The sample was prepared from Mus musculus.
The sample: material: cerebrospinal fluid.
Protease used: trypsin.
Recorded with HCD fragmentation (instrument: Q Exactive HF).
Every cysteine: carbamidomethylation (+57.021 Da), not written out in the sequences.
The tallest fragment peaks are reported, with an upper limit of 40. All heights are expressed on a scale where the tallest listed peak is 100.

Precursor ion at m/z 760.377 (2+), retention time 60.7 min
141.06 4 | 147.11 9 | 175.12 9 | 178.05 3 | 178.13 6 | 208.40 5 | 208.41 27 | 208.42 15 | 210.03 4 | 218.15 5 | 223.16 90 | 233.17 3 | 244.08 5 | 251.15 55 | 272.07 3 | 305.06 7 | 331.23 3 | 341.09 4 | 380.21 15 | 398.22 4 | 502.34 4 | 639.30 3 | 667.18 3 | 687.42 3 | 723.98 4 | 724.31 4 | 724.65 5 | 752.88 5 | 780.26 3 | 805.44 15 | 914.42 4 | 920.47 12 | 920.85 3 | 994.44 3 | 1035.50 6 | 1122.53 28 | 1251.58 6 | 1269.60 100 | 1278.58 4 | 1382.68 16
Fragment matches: 175.12 y1 +R, 502.34 y4 +LTI, 805.44 y7 +SSE, 920.47 y8 +D, 1035.50 y9 +D, 1122.53 y10 +S, 1269.60 y11 +F, 1382.68 y12 +I, 251.15 b2 +HI, 398.22 b3 +F, 1251.58 y11-H2O, 380.21 b3-H2O, 223.16 a2
Best candidate: HIFSDDSSELTIR
ID confidence: 0.99
Calculated mass: 1518.7314 Da | Explained intensity: 71% | Bonds covered: 8 of 12 | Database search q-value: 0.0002 | From protein: Neural cell adhesion molecule 1 (Ncam1, P13595) | Position in protein: 264-276 | Taxon: Mus musculus